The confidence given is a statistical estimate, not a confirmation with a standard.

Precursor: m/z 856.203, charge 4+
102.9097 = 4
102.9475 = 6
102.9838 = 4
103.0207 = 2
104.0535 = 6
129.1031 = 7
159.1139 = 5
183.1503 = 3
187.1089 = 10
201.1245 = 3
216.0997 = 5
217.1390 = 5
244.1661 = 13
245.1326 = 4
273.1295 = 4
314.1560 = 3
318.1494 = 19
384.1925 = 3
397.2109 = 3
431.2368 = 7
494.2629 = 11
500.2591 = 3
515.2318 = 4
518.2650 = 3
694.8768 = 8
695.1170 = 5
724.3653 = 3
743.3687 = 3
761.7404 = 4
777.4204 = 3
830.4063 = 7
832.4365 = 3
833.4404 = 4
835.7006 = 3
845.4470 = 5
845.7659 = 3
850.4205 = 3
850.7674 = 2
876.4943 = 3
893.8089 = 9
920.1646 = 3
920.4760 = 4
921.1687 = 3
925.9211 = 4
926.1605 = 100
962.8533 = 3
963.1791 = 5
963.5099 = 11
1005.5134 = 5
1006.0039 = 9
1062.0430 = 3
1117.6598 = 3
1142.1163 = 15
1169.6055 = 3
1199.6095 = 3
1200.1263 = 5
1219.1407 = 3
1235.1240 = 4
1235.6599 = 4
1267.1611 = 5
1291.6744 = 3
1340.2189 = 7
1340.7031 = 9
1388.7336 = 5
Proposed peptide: SVMLSQPPLADPVSQERQEPDLKVVASFEPK
Match confidence: very likely
Molecular formula: C151H245N39O49S
Monoisotopic mass: 3420.7599 Da
Matched intensity: 63%
Cleavages seen: 14 of 30
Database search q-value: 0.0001
Stretches of unproven order: S1-V2, P12-D21, L22-K23, V25-E29, P30-K31
Peak identities: 926.1605 is y25³⁺ | 318.1494 is b3 | 1142.1163 is y20²⁺ | 244.1661 is y2 | 494.2629 is int. PPLAD | 187.1089 is b2 | 893.8089 is y24³⁺ | 431.2368 is b4 | 1340.2189 is y24²⁺ | 129.1031 is y1-H2O | 104.0535 is imm(M) | 216.0997 is int. SQ | 1388.7336 is y25²⁺ | 159.1139 is a2 | 217.1390 is int. ML-CO | 761.7404 is y20³⁺ | 245.1326 is int. ML | 1235.1240 is y22²⁺ | 777.4204 is y7 | 743.3687 is b7 | 500.2591 is b5-H2O | 518.2650 is b5 | 876.4943 is y8 | 1117.6598 is y10 | 201.1245 is int. LS | 1199.6095 is y21²⁺ | 1291.6744 is y23²⁺ | 397.2109 is int. PLAD

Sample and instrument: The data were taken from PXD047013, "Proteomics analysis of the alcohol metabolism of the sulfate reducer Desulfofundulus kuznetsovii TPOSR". The biological material was derived from Desulfofundulus sp. TPOSR. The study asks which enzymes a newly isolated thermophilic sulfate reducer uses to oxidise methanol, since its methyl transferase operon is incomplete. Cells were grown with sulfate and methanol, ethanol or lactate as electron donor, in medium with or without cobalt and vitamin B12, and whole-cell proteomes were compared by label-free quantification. Protease: trypsin. Acquired on Orbitrap Exploris 480 with HCD.